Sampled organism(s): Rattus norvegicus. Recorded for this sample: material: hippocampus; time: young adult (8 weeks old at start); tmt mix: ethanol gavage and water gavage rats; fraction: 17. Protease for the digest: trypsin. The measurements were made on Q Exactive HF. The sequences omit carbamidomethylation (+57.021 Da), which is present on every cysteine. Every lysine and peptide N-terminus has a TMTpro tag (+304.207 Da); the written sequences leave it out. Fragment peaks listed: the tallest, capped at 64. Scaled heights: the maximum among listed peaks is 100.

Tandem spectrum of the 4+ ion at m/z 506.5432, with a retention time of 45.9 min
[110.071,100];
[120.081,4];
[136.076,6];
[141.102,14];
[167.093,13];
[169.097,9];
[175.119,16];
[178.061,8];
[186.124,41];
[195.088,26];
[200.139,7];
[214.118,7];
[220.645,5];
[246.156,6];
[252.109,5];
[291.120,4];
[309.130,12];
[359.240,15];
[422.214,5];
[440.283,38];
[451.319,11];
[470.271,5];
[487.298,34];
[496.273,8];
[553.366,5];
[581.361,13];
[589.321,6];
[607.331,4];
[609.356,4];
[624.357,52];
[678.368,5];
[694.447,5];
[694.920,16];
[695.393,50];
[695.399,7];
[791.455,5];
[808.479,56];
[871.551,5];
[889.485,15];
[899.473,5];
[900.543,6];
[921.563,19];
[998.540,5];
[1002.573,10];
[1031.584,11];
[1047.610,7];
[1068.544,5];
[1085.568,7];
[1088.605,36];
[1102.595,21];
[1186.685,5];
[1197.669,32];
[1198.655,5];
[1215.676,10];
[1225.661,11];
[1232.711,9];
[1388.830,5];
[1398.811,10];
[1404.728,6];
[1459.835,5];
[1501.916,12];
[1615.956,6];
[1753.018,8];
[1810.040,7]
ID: NVGHNIYILAHQLAR
Confidence: secure
Modifications: only the fixed ones | Calculated monoisotopic mass: 2022.1448 Da | Mass error: -0.5 ppm | Bond coverage: 9 of 14 | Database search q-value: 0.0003 | Taxon: Rattus norvegicus
Identified fragments: {"110.071": "imm H", "136.076": "imm Y", "167.093": "int GH-CO", "175.119": "y1+", "195.088": "int GH", "246.156": "y2+", "252.109": "int HN", "309.130": "int GHN", "359.240": "y3+", "422.214": "int GHNI", "470.271": "b6++", "487.298": "y4+", "607.331": "y5-NH3+", "624.357": "y5+", "678.368": "y6-NH3+", "695.393": "y6+", "791.455": "y7-NH3+", "808.479": "y7+", "921.563": "y8+", "1085.568": "b7-NH3+", "1102.595": "b7+", "1197.669": "b8-H2O+", "1198.655": "b8-NH3+", "1215.676": "b8+"}